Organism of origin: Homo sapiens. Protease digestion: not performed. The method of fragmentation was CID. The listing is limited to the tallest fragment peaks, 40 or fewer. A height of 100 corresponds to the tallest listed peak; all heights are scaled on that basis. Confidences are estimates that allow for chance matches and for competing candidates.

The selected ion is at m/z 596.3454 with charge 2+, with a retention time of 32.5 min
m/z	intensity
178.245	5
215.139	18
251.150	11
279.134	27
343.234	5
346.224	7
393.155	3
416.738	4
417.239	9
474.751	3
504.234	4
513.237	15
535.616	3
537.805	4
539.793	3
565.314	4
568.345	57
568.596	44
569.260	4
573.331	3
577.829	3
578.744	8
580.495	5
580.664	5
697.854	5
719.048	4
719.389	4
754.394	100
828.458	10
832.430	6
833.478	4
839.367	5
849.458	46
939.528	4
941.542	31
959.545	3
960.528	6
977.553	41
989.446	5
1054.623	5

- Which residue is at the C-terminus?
  That is valine (V).

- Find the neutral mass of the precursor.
  The m/z less the proton mass (1.00728), all multiplied by 2, is 1190.676 Da.

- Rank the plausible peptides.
  HLINSNGIKPV (almost certain)

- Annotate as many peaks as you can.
  215.139 y(2); 343.234 y(3); 828.458 y(8); 941.542 y(9); 1054.623 y(10); 251.150 b(2); 565.314 b(5); 849.458 b(8); 977.553 b(9); 537.805 b(10) 2+; 346.224 b(3)-H2O; 832.430 b(8)-NH3; 959.545 b(9)-H2O; 960.528 b(9)-NH3

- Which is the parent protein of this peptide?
  Deoxynucleoside triphosphate triphosphohydrolase SAMHD1 (SAMHD1, Q9Y3Z3), residues 243 to 253.

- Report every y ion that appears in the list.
  y2, y3, y8, y9 and y10.

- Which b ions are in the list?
  b2, b5, b8, b9 and b10.

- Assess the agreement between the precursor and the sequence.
  The calculated m/z comes out at 596.3459, for an error of -0.8 ppm.